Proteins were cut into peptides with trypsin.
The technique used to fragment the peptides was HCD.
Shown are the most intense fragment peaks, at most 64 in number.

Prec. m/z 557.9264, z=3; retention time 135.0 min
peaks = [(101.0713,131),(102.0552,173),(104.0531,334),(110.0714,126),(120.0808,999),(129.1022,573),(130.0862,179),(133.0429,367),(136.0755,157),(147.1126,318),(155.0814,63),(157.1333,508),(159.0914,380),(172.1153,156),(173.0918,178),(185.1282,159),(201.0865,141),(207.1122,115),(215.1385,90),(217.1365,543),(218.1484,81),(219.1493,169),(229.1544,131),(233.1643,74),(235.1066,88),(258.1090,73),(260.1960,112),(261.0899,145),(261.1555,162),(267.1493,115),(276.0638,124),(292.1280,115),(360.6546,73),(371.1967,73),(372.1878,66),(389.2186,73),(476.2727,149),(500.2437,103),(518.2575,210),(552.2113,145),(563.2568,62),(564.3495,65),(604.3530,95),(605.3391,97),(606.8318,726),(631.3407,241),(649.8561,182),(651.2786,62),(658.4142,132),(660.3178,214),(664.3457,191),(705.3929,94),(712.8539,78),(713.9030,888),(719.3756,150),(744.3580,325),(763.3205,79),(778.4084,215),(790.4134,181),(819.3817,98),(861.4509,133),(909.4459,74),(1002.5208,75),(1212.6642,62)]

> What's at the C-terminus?
K, lysine.

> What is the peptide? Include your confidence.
{"AESFAQEMFIEQNK": "confident, 99%"}

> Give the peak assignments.
immonium Q at 101.07, immonium E at 102.06, immonium M at 104.05, immonium F at 120.08, y(1)-18 at 129.10, y(1)-17 at 130.09, y(1) at 147.11, a(2) at 173.09, b(2) at 201.09, y(2) at 261.16, y(3)-17 at 372.19, y(4)-18 at 500.24, y(4) at 518.26, y(5) at 631.34, b(7) at 763.32, y(6) at 778.41, y(7) at 909.45
Further peaks fit a co-eluting peptide: MEYQVC[Carbamidomethyl]AADMNVLK/3 at m/z 557.92, with y(2) at 260.20, b(2) at 261.09, b(4) at 552.21, b(5) at 651.28, y(6) at 719.38, y(7) at 790.41, y(8) at 861.45